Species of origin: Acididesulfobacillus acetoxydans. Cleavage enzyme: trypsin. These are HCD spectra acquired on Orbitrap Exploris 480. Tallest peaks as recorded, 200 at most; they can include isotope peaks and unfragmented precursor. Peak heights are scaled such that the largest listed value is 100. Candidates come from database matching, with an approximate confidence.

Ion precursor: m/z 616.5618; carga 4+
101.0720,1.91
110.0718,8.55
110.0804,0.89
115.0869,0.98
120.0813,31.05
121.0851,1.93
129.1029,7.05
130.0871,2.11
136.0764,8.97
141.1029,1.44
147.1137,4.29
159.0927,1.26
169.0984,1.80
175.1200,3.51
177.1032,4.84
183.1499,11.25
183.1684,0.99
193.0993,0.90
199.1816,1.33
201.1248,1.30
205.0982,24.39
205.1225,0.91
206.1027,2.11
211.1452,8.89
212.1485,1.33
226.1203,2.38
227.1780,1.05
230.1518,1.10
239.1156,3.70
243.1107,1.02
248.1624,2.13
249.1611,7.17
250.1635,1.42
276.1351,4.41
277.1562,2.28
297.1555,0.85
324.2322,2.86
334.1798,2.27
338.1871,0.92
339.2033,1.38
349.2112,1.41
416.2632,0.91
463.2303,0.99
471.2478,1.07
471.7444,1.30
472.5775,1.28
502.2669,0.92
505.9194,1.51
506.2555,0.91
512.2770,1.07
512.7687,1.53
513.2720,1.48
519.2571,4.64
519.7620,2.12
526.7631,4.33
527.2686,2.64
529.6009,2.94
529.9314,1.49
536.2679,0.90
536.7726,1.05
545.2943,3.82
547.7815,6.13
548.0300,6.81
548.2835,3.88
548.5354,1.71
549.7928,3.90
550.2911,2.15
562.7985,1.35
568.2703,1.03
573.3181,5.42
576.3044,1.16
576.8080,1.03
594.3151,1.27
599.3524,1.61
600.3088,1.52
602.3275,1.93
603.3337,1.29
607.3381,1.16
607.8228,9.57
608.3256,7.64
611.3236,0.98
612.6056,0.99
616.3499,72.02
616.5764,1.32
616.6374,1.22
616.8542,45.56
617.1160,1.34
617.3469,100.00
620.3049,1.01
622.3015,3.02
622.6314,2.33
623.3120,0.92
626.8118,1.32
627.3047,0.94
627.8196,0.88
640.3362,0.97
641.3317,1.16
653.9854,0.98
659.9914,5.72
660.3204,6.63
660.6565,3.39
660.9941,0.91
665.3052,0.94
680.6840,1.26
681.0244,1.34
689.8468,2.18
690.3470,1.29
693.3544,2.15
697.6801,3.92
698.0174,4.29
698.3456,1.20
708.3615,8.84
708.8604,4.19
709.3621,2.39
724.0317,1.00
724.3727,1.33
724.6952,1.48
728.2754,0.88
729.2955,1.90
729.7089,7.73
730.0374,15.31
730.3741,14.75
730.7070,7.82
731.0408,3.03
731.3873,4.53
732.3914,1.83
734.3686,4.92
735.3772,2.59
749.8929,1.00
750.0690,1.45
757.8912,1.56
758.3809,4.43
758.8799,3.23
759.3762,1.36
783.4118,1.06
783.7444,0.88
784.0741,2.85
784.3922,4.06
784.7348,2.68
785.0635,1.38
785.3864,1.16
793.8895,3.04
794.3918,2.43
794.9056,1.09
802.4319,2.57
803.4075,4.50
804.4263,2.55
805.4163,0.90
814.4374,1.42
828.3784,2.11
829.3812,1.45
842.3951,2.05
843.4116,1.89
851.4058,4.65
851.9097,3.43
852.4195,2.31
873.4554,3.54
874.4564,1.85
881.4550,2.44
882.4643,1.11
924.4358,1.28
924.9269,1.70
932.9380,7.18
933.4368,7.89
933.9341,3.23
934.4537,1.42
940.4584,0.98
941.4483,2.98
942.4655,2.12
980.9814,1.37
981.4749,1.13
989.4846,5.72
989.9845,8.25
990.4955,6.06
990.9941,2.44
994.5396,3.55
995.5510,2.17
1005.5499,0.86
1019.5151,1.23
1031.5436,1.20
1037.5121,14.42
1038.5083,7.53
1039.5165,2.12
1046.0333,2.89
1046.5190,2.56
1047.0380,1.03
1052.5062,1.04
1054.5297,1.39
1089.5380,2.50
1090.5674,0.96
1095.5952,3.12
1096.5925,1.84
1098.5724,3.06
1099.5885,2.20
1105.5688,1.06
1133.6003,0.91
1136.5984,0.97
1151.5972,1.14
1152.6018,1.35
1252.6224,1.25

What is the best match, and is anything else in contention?
FGAPLLYDAHNQVPHYQYTTK (99%)

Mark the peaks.
120.0813: imm. F
205.0982: b2
730.0374: y18(3+)
730.3741: y18(3+)+i
1037.5121: y8
183.1499: int(PL-CO)
136.0764: imm. Y
211.1452: int(PL)
110.0718: imm. H
989.9845: y16(2+)+i
933.4368: y15(2+)+i
730.7070: y18(3+)+2i
1038.5083: y8+i
932.9380: y15(2+)
249.1611: int(LY-CO)
129.1029: y1-H2O
548.0300: y18(4+)+i
660.3204: y16(3+)+i
547.7815: y18(4+)
659.9914: y16(3+)
989.4846: y16(2+)
177.1032: a2
851.4058: y14(2+)
519.2571: y8(2+)
803.4075: y6
758.3809: y12(2+)
276.1351: b3
147.1137: y1
698.0174: y17(3+)+i
697.6801: y17(3+)
548.2835: y18(4+)+2i
851.9097: y14(2+)+i
660.6565: y16(3+)+2i
933.9341: y15(2+)+2i
758.8799: y12(2+)+i
793.8895: y13(2+)
731.0408: y18(3+)+3i
622.3015: y15(3+)
529.6009: y13(3+)
1046.0333: y17(2+)
324.2322: int(PLL)
794.3918: y13(2+)+i
226.1203: int(GAP)
622.6314: y15(3+)+i
277.1562: int(LY)
689.8468: y11(2+)
248.1624: y2
519.7620: y8(2+)+i
1039.5165: y8+2i
206.1027: b2+i
130.0871: y1-NH3
842.3951: y14-H2O(2+)
121.0851: imm. F+i
101.0720: imm. Q
169.0984: int(AP)
548.5354: y18(4+)+3i
599.3524: b6
600.3088: b11(2+)
505.9194: y12(3+)
529.9314: y13(3+)+i
141.1029: int(AP-CO)
250.1635: int(LY-CO)+i
349.2112: y3
339.2033: int(GAPL)
980.9814: y16-NH3(2+)
759.3762: y12(2+)+2i
212.1485: int(PL)+i
199.1816: int(LL-CO)
690.3470: y11(2+)+i
924.4358: y15-NH3(2+)
1019.5151: y8-H2O
698.3456: y17(3+)+2i
981.4749: y16-NH3(2+)+i
230.1518: y2-H2O
512.2770: y4
227.1780: int(LL)
243.1107: int(NQ)
940.4584: y7
1136.5984: y9
640.3362: y5
660.9941: y16(3+)+3i
506.2555: y12(3+)+i